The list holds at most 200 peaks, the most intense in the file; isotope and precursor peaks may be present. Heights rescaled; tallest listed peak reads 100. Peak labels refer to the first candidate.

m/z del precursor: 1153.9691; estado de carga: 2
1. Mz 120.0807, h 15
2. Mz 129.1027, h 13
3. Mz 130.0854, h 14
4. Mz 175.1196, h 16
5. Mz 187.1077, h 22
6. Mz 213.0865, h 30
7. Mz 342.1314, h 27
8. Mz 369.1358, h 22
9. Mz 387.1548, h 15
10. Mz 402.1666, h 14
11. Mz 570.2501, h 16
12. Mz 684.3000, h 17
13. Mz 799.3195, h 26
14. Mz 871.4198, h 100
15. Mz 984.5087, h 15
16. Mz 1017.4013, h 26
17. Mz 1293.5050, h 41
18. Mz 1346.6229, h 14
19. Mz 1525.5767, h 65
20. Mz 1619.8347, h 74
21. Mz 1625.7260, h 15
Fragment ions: y4 (570.2501), y5 (684.3000), y6 (799.3195), y8 (1017.4013), y10 (1293.5050), y12 (1525.5767), y1-H2O (129.1027), y1-NH3 (130.0854), b2-H2O (213.0865), b4-H2O (387.1548), imm. F (120.0807)
Assignment: ETSSMFVTMFESMDNEYMK
How sure: probable
PTMs: none | Formula: C98H147N21O35S4 | Monoisotopic mass: 2305.9251 Da | Intensity explained: 47% | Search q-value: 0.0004 | Organism: Bacillus subtilis | Precursor neutral mass: 2305.924 Da | Order not shown by the fragments: E1-V7, T8-M9, F10-E11, S12-M13, E16-K19

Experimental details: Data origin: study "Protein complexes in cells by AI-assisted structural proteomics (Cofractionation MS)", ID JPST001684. The sample analysed here came from Bacillus subtilis subsp. subtilis str. 168. Sample conditions: strain: 168. Digestion: trypsin. The measurements were made on Q Exactive.